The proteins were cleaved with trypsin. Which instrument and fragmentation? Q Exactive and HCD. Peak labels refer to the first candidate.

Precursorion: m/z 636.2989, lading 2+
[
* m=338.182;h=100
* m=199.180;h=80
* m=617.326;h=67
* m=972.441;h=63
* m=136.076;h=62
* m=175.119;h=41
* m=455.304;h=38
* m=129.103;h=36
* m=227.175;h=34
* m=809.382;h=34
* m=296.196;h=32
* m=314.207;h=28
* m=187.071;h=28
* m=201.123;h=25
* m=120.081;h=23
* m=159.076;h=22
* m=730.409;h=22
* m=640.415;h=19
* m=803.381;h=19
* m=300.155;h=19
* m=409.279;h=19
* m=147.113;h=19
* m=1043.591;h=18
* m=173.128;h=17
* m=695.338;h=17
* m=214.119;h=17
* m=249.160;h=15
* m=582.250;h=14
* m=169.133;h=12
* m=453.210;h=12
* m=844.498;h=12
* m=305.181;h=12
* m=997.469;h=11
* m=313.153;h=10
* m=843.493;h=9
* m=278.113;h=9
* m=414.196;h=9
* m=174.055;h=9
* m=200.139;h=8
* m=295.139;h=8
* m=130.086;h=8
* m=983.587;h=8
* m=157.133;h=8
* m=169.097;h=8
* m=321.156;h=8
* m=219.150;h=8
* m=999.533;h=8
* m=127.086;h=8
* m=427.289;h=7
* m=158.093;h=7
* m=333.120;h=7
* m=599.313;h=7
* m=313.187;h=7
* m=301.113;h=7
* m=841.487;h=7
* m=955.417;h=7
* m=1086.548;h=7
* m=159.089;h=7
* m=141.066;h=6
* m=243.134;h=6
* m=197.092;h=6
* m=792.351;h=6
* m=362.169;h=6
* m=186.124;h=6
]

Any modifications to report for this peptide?
Nope.

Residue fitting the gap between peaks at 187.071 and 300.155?
Gap of 113.084 observed, consistent with residue mass 113.084 for leucine or isoleucine (L/I).

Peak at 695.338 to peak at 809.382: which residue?
The gap amounts to 114.044; the matching residue is asparagine (N) at residue mass 114.043.

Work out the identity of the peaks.
ion	m/z
y1	175.119
y2	338.182
y3	453.210
y4	582.250
y5	695.338
y6	809.382
y7	972.441
b2	187.071
b3	300.155
y1-NH3	158.093
y2-NH3	321.156
y6-NH3	792.351
y7-NH3	955.417
a2	159.076
imm(Y)	136.076

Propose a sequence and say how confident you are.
{"DAIYNIEDYR": "99%"}
Looks chimeric with: IISIILPSQTGK (2+), giving y1 147.113, b2 227.175, y3 305.181, b3 314.207, b4 427.289, y6 617.326, y7 730.409, y8 843.493